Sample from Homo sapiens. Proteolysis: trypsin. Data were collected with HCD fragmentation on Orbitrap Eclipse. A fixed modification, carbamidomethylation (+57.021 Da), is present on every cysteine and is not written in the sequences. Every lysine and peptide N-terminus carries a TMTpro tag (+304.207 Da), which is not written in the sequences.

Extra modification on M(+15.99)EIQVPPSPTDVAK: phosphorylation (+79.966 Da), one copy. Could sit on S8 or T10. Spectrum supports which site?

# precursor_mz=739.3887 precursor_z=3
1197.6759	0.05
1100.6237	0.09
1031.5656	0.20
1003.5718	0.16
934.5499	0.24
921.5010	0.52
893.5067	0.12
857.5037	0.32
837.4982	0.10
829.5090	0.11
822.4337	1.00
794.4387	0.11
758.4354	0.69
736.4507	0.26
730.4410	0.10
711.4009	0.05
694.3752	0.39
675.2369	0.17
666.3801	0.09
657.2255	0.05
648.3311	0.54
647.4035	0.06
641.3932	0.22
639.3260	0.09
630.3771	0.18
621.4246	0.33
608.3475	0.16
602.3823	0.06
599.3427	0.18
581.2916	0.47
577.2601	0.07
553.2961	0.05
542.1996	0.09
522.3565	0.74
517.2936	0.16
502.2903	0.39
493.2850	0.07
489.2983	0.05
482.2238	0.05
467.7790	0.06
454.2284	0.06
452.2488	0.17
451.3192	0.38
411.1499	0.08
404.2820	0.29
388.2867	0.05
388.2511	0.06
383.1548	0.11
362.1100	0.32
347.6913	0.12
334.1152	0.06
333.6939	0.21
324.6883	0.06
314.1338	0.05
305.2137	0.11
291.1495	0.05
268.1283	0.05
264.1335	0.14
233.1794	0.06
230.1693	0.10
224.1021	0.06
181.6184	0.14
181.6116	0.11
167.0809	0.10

Placement on S8 fits y6(2+) at 467.7790, y5 at 837.4982 and y6 at 934.5499; placement on T10 does not. Site = S8; peptide = M(+15.99)EIQVPPS(+79.97)PTDVAK.

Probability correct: 0.99
Fragment ions:
b4	822.4337
y2	522.3565
b4-CH4SO	758.4354
y9(2+)	648.3311
b5	921.5010
b2	581.2916
b3	694.3752
y7-H3PO4(2+)	502.2903
y1	451.3192
y3	621.4246
int. PPS(+79.97)	362.1100
b5-CH4SO	857.5037
y4	736.4507
y6	934.5499
y9-H3PO4(2+)	599.3427
b3-CH4SO	630.3771
b1	452.2488
int. PPS(+79.97)PTD	675.2369
b2-CH4SO	517.2936
y7-H3PO4	1003.5718
a5	893.5067
whole tag	305.2137
a4	794.4387
y5	837.4982
y8-H3PO4	1100.6237
y9-H2O(2+)	639.3260
a3	666.3801
y6(2+)	467.7790
a2	553.2961
int. PTD	314.1338
y9-H3PO4	1197.6759